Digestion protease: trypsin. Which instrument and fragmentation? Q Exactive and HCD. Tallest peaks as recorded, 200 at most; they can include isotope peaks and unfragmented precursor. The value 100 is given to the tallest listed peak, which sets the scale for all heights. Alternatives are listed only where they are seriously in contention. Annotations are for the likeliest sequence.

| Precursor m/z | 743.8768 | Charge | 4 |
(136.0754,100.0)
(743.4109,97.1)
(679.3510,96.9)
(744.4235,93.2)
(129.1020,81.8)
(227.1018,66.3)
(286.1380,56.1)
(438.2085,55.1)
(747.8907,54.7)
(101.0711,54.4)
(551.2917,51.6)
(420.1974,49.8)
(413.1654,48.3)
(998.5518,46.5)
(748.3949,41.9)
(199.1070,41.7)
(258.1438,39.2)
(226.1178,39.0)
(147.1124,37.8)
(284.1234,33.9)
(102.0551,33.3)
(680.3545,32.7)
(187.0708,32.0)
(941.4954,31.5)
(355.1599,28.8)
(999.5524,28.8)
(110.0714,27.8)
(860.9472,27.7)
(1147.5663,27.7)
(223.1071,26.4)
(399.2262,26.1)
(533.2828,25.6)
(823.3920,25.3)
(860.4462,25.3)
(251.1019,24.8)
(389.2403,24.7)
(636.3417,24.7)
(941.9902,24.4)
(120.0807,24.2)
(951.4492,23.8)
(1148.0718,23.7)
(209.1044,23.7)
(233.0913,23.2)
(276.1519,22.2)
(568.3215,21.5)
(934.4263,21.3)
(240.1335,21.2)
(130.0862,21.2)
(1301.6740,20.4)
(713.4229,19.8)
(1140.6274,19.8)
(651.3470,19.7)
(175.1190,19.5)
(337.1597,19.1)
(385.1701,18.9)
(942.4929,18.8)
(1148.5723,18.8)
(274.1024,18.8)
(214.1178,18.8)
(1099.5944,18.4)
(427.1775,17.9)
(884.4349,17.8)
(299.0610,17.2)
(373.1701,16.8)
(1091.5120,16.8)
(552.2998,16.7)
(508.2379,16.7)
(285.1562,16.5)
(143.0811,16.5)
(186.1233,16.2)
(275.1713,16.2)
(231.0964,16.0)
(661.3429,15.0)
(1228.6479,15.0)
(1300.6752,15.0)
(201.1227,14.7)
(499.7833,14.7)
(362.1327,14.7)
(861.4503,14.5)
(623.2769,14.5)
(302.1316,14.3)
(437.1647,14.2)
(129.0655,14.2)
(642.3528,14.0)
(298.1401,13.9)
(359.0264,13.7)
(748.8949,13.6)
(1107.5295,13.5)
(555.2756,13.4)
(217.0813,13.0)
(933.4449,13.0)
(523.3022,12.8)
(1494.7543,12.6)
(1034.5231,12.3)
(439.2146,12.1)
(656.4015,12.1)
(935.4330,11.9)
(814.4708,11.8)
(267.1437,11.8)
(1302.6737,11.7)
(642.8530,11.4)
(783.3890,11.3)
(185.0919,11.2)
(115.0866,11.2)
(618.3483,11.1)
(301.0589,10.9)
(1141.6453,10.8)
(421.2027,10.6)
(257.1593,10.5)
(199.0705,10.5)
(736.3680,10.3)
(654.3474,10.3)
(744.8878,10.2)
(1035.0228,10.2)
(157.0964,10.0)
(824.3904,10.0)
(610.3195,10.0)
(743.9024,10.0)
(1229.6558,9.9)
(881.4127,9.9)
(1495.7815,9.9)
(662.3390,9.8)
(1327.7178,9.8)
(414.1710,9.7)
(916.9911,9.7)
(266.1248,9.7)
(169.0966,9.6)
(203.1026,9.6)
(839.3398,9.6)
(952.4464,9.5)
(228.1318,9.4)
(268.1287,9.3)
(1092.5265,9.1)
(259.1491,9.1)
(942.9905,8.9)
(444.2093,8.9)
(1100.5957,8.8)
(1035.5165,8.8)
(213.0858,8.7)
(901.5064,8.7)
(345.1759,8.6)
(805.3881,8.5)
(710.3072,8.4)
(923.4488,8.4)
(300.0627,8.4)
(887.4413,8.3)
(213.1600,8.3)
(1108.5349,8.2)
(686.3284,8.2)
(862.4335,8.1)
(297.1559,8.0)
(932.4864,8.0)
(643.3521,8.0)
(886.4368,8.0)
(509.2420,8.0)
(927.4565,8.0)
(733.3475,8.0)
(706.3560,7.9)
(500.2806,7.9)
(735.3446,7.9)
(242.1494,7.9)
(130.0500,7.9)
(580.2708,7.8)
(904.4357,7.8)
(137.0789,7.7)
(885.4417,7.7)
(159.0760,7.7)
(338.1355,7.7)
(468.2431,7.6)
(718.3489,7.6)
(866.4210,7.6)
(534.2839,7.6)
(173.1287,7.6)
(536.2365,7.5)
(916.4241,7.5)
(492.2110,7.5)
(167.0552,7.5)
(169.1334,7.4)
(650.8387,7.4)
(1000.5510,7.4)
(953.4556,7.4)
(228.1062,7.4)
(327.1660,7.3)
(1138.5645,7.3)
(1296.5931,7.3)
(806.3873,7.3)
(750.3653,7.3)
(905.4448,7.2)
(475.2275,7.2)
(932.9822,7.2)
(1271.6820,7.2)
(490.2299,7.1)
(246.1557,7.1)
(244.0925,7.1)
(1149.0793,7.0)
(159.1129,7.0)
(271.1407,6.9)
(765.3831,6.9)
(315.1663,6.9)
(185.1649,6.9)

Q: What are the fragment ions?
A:
| m/z | ion |
|---|---|
| 147.1124 | y1 |
| 276.1519 | y2 |
| 389.2403 | y3 |
| 656.4015 | y6 |
| 713.4229 | y7 |
| 814.4708 | y8 |
| 901.5064 | y9 |
| 998.5518 | y10 |
| 499.7833 | y10++ |
| 1099.5944 | y11 |
| 1228.6479 | y12 |
| 1327.7178 | y13 |
| 941.4954 | y18++ |
| 1034.5231 | y20++ |
| 1147.5663 | y22++ |
| 765.3831 | y22+++ |
| 209.1044 | b2 |
| 266.1248 | b3 |
| 337.1597 | b4 |
| 438.2085 | b5 |
| 551.2917 | b6 |
| 679.3510 | b7 |
| 1091.5120 | b11 |
| 823.3920 | b16++ |
| 805.3881 | b24+++ |
| 129.1020 | y1-H2O |
| 130.0862 | y1-NH3 |
| 258.1438 | y2-H2O |
| 399.2262 | y8-NH3++ |
| 932.4864 | y18-H2O++ |
| 1138.5645 | y22-H2O++ |
| 420.1974 | b5-H2O |
| 533.2828 | b6-H2O |
| 267.1437 | b6-H2O++ |
| 661.3429 | b7-H2O |
| 887.4413 | b9-H2O |
| 523.3022 | a6 |
| 226.1178 | int. GPA |
| 268.1287 | int. TPS-H2O |
| 284.1234 | int. PEG |
| 286.1380 | int. TPS |
| 298.1401 | int. PEA |
| 327.1660 | int. TGPA |
| 355.1599 | int. QPE |
| 413.1654 | int. PEGE |
| 468.2431 | int. LQPE |
| 555.2756 | int. PEAEK |
| 654.3474 | int. PEAEKV |
| 101.0711 | imm Q |
| 102.0551 | imm E |
| 110.0714 | imm H |
| 259.1491 | y2-H2O 13C |
| 414.1710 | int. PEGE 13C |
| 421.2027 | b5-H2O 13C |
| 439.2146 | b5 13C |
| 500.2806 | y10++ 13C |
| 534.2839 | b6-H2O 13C |
| 552.2998 | b6 13C |
| 680.3545 | b7 13C |
| 932.9822 | y18-H2O++ 13C |
| 941.9902 | y18++ 13C |
| 942.4929 | y18++ 13C2 |
| 942.9905 | y18++ 13C3 |
| 999.5524 | y10 13C |
| 1000.5510 | y10 13C2 |
| 1035.0228 | y20++ 13C |
| 1035.5165 | y20++ 13C2 |
| 1100.5957 | y11 13C |
| 1148.0718 | y22++ 13C |
| 1148.5723 | y22++ 13C2 |
| 1149.0793 | y22++ 13C3 |
| 1229.6558 | y12 13C |

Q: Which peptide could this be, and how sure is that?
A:
  HAGATLQPEGEPEAEKVETPSTGPAVIEK (prob. 99%)

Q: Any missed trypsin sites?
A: Number missed: 1, directly after K16.

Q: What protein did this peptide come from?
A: Peptidyl-prolyl cis-trans isomerase E (cyp33, Q9V3G3), residues 105 to 133.